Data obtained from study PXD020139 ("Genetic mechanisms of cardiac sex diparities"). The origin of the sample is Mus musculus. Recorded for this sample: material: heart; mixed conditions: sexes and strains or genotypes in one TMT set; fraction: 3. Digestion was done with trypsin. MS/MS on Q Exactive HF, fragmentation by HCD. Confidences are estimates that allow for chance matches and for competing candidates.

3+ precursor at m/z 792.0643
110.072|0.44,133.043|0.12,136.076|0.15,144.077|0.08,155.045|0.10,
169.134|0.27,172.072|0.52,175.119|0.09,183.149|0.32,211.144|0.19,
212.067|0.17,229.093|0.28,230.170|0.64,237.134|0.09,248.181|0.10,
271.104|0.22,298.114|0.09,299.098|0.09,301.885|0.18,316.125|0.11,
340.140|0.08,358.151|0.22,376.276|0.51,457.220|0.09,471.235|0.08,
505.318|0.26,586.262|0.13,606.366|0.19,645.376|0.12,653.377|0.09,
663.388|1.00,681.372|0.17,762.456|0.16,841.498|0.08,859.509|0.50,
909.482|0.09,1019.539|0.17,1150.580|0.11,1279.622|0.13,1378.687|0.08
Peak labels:
- y(1)+, 376.276
- y(2)+, 505.318
- y(3)+, 606.366
- y(4)+, 663.388
- y(5)+, 762.456
- y(6)+, 859.509
- y(7)+, 1019.539
- y(8)+, 1150.580
- y(9)+, 1279.622
- y(10)+, 1378.687
- b(2)+, 172.072
- b(3)+, 229.093
- b(4)+, 316.125
- y(4)-H2O+, 645.376
- y(6)-H2O+, 841.498
- b(2)-NH3+, 155.045
- b(3)-NH3+, 212.067
- b(4)-H2O+, 298.114
- b(4)-NH3+, 299.098
- a(2)+, 144.077
- int(PI-CO), 183.149
- int(PI), 211.144
- int(HV), 237.134
- int(GYH), 358.151
- int(GYHV), 457.220
- int(IGYH), 471.235
- int(PIIGYH), 681.372
- imm(H), 110.072
- imm(C(cam)), 133.043
- imm(Y), 136.076
- tag ion, 230.170
Putative peptide: NGGSPIIGYHVEMC(+57.02)PVGTEK(+229.16)
Probability correct: 99%
Lower-ranked matches: none found
Monoisotopic mass: 2373.1660 Da; Mass error: +2.1 ppm; Share of listed intensity explained: 85%; Bond coverage: 13 of 19; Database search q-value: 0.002; Protein match: Titin (Ttn, A2ASS6); Protein positions: 16100-16119; Species: Mus musculus; Neutral mass: 2373.171 Da; Order not shown by the fragments: N1-G2, P5-H10